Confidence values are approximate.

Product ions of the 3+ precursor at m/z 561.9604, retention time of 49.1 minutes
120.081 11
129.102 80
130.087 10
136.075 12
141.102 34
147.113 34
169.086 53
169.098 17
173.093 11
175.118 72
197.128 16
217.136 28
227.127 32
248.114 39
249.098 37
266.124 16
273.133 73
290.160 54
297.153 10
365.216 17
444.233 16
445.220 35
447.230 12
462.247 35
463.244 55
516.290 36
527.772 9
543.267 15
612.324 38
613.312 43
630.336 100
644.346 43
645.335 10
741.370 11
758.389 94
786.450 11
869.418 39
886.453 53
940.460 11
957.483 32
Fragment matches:
m/z 175.12: y1 +R
m/z 516.29: y4 +NQV
m/z 644.35: y5 +Q
m/z 758.39: y6 +N
m/z 886.45: y7 +Q
m/z 957.48: y8 +A
m/z 527.77: y9++ +P
m/z 266.12: b2 +QH
m/z 462.25: b4 +PV
m/z 630.34: b6 +PA
m/z 869.42: y7-NH3
m/z 940.46: y8-NH3
m/z 248.11: b2-H2O
m/z 249.10: b2-NH3
m/z 444.23: b4-H2O
m/z 445.22: b4-NH3
m/z 612.32: b6-H2O
m/z 613.31: b6-NH3
m/z 141.10: internal-PA-CO
m/z 169.10: internal-PA
m/z 197.13: internal-PV
m/z 297.15: internal-PAQ
m/z 365.22: internal-PVPA
Interpretation: QHPVPAPAQNQNQVR (0.99)
Modifications: none | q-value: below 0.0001 | Observed mass: 1682.859 Da | Residues whose order the peaks leave open: Q1-H2, P3-V4, P5-A6, N12-V14

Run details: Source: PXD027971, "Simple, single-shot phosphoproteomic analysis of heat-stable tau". Species in the dataset: Macaca mulatta and Rattus norvegicus. Sample details: material: dorsolateral prefrontal cortex; time: 28.6 years of age; age group: aged; extract: heat-stable fraction, total lysate (unenriched). For digestion, trypsin was used. Instrument used: Q Exactive.